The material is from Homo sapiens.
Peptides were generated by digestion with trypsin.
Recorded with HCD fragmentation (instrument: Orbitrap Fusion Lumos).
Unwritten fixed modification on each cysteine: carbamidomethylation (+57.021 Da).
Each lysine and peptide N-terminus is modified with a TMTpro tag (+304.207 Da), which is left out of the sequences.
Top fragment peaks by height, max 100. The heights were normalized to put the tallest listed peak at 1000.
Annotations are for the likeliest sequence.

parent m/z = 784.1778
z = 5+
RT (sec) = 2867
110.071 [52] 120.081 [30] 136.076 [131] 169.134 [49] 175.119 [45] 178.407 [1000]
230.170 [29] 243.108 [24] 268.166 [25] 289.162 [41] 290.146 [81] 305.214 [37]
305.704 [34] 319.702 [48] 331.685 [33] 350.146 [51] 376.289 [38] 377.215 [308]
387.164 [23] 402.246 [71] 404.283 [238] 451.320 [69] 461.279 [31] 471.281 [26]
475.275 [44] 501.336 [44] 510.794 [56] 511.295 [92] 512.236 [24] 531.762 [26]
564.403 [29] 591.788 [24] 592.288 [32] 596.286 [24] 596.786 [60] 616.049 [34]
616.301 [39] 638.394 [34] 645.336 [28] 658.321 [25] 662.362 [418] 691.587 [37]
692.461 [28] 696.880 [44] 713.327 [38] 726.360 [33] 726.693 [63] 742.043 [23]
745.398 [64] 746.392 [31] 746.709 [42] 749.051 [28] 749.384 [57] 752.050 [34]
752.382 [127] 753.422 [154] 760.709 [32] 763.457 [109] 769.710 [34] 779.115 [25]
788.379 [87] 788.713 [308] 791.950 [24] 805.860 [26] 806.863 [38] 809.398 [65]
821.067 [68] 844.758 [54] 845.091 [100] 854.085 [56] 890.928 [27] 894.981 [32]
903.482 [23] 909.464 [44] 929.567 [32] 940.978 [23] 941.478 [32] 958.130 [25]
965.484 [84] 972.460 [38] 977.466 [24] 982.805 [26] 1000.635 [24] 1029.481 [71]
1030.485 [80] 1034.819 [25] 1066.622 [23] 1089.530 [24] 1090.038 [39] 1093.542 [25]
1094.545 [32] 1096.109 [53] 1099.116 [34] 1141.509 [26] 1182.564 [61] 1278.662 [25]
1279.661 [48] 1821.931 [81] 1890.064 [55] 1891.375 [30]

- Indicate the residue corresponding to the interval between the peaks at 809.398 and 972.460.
  The observed gap, 163.062, agrees with the residue mass of tyrosine (Y), 163.063.

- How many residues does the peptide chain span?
  It contains 31 residues.

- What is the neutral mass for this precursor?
  Using (m/z − 1.00728) × 5, the mass is 3915.853 Da.

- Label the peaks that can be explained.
  662.362 y5+; 377.215 b4++; 404.283 b1+; 753.422 b4+; 136.076 imm Y; 788.379 b18+++; 965.484 y8-CH4SO+; 1030.485 y8+ isotope; 1029.481 y8+; 402.246 y3+; 809.398 y6+; 745.398 y6-CH4SO+; 726.693 b16+++ isotope; 510.794 b7++; 110.071 imm H; 350.146 internal-PHD; 319.702 b3++; 175.119 y1+; 501.336 b2+; 475.275 b6++; 289.162 y2+; 972.460 y7+; 376.289 a1+; 305.214 tag ion; 638.394 b3+; 726.360 b16+++; 331.685 y5++; 1094.545 y9-CH4SO+ isotope; 120.081 imm F; 645.336 y5-NH3+; 268.166 internal-PVA; 1093.542 y9-CH4SO+; 387.164 internal-RDD

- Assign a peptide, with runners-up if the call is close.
  VPHDPVALEEHFRDDDEGPVSNQGYM[+15.9949]PYLNR [99%]